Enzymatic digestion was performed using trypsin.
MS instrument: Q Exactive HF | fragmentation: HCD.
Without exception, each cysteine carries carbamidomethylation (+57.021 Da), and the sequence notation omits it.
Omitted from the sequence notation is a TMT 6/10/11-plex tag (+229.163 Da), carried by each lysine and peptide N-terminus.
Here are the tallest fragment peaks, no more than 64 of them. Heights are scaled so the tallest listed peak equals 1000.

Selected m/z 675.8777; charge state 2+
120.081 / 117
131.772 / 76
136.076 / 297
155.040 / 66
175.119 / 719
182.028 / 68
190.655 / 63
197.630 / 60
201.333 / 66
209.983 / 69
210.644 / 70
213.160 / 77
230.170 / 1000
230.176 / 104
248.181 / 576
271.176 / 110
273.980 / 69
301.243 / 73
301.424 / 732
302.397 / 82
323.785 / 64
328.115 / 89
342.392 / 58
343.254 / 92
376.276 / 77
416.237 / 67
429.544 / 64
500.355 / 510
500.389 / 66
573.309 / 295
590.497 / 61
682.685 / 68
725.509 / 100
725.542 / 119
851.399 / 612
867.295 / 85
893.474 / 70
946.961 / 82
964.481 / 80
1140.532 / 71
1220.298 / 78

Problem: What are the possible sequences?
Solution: IDDYDIVIR, 0.99

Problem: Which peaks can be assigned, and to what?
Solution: {"y1+": 175.119, "y4+": 500.355, "y7+": 893.474, "b1+": 343.254, "b3+": 573.309, "b5+": 851.399, "b6+": 964.481, "y2-NH3+": 271.176, "imm. Y": 136.076, "whole tag": 230.170}

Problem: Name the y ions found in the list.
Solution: y1, y4 and y7.